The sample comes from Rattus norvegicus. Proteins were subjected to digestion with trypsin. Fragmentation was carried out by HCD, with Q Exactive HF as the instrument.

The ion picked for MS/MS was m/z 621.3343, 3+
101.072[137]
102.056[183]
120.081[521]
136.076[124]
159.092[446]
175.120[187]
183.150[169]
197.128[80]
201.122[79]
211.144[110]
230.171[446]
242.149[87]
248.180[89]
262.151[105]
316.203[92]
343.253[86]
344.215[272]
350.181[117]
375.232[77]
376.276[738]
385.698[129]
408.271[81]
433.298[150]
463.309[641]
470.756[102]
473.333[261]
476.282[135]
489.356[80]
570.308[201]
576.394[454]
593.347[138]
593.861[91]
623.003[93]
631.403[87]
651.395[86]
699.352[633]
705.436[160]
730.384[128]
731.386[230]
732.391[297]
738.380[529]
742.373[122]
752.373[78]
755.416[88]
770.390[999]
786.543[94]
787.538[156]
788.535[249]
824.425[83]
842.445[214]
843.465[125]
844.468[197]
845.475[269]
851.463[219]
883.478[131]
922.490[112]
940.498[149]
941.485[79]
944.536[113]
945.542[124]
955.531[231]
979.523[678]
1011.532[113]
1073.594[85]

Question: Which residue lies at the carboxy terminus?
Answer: The residue is arginine (R).

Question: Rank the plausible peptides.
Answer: {"(+229.16)-NPEEAIGALDFTLSR": "99%"}

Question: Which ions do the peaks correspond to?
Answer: 175.120 y1 | 262.151 y2 | 375.232 y3 | 476.282 y4 | 738.380 y6 | 851.463 y7 | 922.490 y8 | 979.523 y9 | 344.215 b1 | 570.308 b3 | 699.352 b4 | 770.390 b5 | 883.478 b6 | 940.498 b7 | 1011.532 b8 | 752.373 b5-H2O | 242.149 internal AIG | 102.056 immonium E | 120.081 immonium F | 230.171 cleaved tag

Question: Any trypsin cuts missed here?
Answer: No, none.